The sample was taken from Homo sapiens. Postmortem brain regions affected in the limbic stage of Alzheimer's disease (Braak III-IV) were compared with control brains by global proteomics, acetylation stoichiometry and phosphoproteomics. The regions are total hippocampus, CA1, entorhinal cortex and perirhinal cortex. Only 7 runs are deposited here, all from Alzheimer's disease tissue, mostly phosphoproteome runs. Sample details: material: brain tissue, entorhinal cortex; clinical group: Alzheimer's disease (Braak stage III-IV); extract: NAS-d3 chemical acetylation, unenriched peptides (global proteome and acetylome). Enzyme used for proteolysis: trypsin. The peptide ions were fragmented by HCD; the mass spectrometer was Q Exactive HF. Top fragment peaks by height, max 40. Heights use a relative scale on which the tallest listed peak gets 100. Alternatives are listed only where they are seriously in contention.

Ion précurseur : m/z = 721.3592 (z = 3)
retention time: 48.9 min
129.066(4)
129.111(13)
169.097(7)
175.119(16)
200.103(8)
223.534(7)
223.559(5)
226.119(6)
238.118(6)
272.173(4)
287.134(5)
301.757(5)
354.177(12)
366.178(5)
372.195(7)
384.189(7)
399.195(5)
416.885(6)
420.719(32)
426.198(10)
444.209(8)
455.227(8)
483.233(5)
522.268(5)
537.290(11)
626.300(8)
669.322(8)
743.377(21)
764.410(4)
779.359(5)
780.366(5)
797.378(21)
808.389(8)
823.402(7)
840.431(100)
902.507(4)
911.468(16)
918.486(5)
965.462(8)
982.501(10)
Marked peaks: {"internal AP": 169.097, "y1": 175.119, "internal QA": 200.103, "internal PQ": 226.119, "internal ASQ": 287.134, "internal PQQ": 354.177, "y7++": 372.195, "internal SAPQ": 384.189, "y8++": 420.719, "b5-H2O": 426.198, "b5": 444.209, "internal PASQA": 455.227, "internal PQQPA": 522.268, "y13-NH3++": 626.300, "b7": 669.322, "y7": 743.377, "b8-H2O": 779.359, "b8-H2O isotope": 780.366, "b8": 797.378, "y8-NH3": 823.402, "y8": 840.431, "y9": 911.468, "b10": 965.462, "y10": 982.501}
Sequences that fit:
#1 SPTSAPQQPASQAAPPTQGQGR (fairly confident, 90%)
Modified residues: none
Elemental formula: C89H144N30O33
Precursor mass error: +2.1 ppm
Backbone bonds with an ion: 9 of 21
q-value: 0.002
Measured neutral mass: 2161.056 Da
Residues the ladder does not order: S1-A5, P6-Q7, P9-A10, S11-Q12, P16-G21